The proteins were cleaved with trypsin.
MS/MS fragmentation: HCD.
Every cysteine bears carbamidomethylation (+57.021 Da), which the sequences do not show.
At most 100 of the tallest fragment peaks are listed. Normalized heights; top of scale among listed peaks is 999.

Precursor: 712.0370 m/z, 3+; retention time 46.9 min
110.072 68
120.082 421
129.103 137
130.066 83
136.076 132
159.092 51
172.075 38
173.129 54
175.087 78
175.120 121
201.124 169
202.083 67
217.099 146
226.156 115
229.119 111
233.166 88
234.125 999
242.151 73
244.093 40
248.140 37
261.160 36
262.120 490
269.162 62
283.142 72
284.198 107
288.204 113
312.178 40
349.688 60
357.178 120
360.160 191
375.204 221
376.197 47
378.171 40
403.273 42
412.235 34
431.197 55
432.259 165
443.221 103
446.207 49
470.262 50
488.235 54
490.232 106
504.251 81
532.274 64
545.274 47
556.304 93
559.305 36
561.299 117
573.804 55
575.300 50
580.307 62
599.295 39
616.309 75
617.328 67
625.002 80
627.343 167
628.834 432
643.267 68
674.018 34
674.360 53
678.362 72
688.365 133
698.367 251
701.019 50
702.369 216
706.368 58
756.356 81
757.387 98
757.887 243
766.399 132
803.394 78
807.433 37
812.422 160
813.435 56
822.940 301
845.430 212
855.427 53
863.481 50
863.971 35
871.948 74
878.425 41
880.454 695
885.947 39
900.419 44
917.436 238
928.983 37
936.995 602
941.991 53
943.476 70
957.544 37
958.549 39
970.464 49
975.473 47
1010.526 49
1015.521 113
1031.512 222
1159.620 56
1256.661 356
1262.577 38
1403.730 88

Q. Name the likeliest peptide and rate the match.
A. NFIDIQFPKWFHEGLSR (confidence 0.99)

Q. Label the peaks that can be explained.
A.
110.072 immonium H
120.082 immonium F
159.092 immonium W
173.129 int(LS-CO)
175.120 y1
201.124 int(LS)
226.156 int(PK)
229.119 int(ID)
233.166 int(FI-CO)
234.125 a2
242.151 int(IQ)
261.160 int(FI)
262.120 b2
349.688 y6++
357.178 int(DIQ)
375.204 b3
412.235 int(PKW)
432.259 y4
470.262 int(IDIQ)
490.232 b4
504.251 int(DIQF)
559.305 int(FPKW)
561.299 y5
580.307 y9++
625.002 y15+++
628.834 y10++
674.018 y16+++
698.367 y6
702.369 y11++
706.368 precursor-NH3+++
757.387 y12-H2O++
757.887 y12-NH3++
766.399 y12++
822.940 y13++
845.430 y7
871.948 y14-NH3++
880.454 y14++
936.995 y15++
1010.526 y16++
1031.512 y8
1256.661 y10
1403.730 y11